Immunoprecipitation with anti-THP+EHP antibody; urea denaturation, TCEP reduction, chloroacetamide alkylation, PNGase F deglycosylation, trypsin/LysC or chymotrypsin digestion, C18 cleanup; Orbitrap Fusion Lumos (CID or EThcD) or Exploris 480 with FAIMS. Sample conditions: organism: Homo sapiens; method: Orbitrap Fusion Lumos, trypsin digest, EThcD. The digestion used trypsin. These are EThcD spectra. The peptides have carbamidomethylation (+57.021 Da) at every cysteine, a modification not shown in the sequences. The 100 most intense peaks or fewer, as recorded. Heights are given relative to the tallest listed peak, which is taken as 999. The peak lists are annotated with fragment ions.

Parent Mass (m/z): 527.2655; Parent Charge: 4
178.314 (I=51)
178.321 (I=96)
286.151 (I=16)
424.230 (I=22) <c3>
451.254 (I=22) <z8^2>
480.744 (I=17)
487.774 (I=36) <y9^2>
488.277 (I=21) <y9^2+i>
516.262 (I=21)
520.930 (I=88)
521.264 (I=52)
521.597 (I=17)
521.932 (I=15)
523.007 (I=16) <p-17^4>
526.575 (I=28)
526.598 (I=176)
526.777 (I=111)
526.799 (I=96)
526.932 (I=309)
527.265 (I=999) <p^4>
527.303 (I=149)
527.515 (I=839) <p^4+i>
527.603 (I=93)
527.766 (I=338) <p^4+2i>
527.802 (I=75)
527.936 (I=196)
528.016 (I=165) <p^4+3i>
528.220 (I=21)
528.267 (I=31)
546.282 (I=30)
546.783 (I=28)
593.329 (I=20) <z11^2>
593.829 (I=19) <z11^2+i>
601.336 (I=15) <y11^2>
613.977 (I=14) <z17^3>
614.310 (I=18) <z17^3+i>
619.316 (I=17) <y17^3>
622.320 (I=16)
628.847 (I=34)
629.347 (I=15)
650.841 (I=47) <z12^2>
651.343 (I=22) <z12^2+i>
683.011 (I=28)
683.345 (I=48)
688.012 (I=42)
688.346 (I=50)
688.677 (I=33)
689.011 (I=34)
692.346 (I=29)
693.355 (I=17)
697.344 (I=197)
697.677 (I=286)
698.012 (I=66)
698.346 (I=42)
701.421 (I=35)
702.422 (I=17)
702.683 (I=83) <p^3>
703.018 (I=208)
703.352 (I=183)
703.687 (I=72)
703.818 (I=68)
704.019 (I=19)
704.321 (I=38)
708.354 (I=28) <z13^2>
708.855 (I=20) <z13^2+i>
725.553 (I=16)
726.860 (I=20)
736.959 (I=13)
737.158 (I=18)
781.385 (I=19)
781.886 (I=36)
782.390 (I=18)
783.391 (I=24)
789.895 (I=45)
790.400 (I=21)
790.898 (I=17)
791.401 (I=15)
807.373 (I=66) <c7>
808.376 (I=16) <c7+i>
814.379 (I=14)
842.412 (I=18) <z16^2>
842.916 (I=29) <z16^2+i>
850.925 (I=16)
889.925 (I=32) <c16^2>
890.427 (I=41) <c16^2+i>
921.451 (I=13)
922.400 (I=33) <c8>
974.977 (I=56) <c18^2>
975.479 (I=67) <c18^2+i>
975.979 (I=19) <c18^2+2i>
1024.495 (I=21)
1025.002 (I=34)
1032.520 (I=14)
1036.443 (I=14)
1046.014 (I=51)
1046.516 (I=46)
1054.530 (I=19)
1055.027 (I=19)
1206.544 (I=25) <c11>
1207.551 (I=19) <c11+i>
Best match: SYRGPNDDNLGAEKPFLGR (99%)
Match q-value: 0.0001; Precursor neutral mass: 2105.033 Da; Residues whose order the peaks leave open: S1-Y2, G4-N6, N9-L10, A12-F16, L17-G18